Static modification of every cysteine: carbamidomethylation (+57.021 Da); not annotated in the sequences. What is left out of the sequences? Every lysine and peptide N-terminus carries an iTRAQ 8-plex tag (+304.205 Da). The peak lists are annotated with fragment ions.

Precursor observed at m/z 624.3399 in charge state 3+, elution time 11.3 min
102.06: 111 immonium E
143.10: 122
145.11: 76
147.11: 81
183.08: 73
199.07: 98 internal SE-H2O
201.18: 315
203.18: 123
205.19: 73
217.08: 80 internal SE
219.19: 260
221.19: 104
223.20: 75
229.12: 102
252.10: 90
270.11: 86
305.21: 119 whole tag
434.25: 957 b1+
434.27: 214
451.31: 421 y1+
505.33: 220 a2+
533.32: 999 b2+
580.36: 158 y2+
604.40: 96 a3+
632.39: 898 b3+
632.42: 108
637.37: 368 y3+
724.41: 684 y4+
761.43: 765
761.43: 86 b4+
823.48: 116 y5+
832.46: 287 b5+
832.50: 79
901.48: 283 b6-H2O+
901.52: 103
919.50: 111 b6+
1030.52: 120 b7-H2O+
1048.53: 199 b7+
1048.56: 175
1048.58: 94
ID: EVVEASEVSGEK - 99%
Modifications: only the fixed ones
Calculated monoisotopic mass: 1870.0145 Da
Matched intensity: 67%

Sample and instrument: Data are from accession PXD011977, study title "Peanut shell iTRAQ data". Source organism: Arachis hypogaea. Sample details: run type: fraction series; material: shell; extract: high-pH reversed-phase peptide fraction; itraq channels: mixed treatment conditions. Protease: trypsin. Acquired on TripleTOF 5600.